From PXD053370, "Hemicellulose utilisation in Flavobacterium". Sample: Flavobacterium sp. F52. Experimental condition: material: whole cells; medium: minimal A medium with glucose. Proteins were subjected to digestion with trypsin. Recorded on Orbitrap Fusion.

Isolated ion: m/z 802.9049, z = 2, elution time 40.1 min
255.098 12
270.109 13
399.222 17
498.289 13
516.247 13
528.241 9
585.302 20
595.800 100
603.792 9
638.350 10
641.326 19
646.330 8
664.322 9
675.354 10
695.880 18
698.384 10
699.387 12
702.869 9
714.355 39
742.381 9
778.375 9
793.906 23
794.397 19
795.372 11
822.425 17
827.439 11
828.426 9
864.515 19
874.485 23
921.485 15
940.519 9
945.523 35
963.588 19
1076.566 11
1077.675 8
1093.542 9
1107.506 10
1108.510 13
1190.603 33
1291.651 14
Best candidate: LGVEVGFNYFSSASK
Probability correct: 0.60
Peak identities: 399.222 = b4+; 498.289 = b5+; 603.792 = y11++; 793.906 = precursor-H2O++; 794.397 = precursor-NH3++; 1107.506 = y10+; 1108.510 = y10+ isotope
Apparently also in the isolation window: VDGQQIVIITQYVK/2 at m/z 802.45, with 528.241 = b5+; 638.350 = y5+; 641.326 = b6+; 864.515 = y7+; 963.588 = y8+